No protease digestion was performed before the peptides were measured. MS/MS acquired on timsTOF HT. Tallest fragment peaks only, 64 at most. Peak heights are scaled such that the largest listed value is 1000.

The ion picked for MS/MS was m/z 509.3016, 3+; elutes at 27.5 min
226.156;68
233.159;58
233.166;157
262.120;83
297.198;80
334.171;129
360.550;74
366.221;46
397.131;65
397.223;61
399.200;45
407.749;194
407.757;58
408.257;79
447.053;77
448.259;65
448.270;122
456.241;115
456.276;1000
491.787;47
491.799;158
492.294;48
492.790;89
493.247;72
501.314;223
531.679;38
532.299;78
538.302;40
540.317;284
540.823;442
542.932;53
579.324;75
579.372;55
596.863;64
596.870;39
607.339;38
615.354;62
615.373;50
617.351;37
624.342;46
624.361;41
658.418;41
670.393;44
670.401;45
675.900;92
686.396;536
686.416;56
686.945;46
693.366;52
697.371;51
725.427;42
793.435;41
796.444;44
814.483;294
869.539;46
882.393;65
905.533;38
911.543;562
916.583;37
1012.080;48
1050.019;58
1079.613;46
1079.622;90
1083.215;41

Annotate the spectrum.
- y(4), 501.31
- y(6), 686.40
- y(7), 814.48
- y(7)++, 407.75
- y(9)++, 491.79
- y(10), 1079.62
- y(10)++, 540.32
- y(11)++, 596.86
- y(12)++, 670.39
- b(3), 334.17
- b(6), 615.35
- b(9), 911.54
- b(9)++, 456.28
- int PK, 226.16
- int ANNV, 399.20
- int PAPKAN, 579.32
- int PKANNV, 624.34
- y(9)++ 13C, 492.29

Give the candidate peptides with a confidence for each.
SVFLPAPKANNVLR
Confidence: very high, 99%

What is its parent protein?
Vitamin K-dependent protein Z (Proz, Q9CQW3), residues 23 to 36.

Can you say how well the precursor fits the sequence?
Using the theoretical m/z of 509.2998, one obtains an error of +3.5 ppm.